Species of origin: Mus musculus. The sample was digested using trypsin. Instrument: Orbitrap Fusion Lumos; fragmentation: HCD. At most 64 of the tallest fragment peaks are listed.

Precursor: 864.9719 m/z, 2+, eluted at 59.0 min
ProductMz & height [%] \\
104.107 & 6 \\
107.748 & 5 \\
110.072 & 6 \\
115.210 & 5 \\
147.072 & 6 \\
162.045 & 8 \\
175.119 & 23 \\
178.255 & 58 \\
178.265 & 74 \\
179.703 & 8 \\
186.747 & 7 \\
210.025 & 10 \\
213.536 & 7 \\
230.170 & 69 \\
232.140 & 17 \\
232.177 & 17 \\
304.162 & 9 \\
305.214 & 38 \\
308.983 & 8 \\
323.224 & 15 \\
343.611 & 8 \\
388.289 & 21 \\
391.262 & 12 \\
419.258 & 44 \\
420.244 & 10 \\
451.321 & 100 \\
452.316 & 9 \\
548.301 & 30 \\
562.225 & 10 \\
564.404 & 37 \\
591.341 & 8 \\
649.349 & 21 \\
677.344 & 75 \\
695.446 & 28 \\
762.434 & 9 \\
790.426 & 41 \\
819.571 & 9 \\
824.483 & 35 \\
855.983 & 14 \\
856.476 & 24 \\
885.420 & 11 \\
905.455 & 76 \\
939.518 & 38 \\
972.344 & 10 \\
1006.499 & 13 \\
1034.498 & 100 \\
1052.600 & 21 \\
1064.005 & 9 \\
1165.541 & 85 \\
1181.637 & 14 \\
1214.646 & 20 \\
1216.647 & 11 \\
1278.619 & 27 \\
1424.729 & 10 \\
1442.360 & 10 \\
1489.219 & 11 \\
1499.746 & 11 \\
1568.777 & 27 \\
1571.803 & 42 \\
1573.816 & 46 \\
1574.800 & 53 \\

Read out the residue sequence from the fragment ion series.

The 2+ precursor ion, m/z 864.9719, has neutral mass 1727.929 Da.

y series, C-terminal residue first, counted from water plus a proton (19.018):
y1 451.321: +432.303 = K(+304.21)
y2 564.404: +113.083 = L/I
y3 695.446: +131.042 = M
y4 824.483: +129.037 = E
y5 939.518: +115.035 = D
y6 1052.600: +113.082 = L/I
y7 1181.637: +129.037 = E
Last y ion to whole peptide (MH+): 547.30 = a gap that may be D + Q, or E + N, or G + W, after taking off the terminal +304.21 (this step gives no order)

b ladder from the N-terminus, baseline proton = 1.007:
b1 419.258: +418.251 = N with the terminal +304.21
b2 548.301: +129.043 = E
b3 677.344: +129.043 = E
b4 790.426: +113.082 = L/I
b5 905.455: +115.029 = D
b6 1034.498: +129.043 = E
b7 1165.541: +131.043 = M
b8 1278.619: +113.078 = L/I
The whole peptide (MH+ - H2O) lies 432.31 above the last b ion, matching K(+304.21)

The matched peptide is [TMTpro]-NEEIDEMIK[TMTpro], calculated mass 1727.926 Da. The masses do not tell L from I, so that choice is not read from the ladders.

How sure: 99%
Ions assigned:
ion	m/z
intact tag	305.214
a1	391.262
b1	419.258
y1	451.321
b2	548.301
y2	564.404
a3	649.349
b3	677.344
y3	695.446
a4	762.434
b4	790.426
y4	824.483
b5	905.455
y5	939.518
a6	1006.499
b6	1034.498
y6	1052.600
b7	1165.541
y7	1181.637
b8	1278.619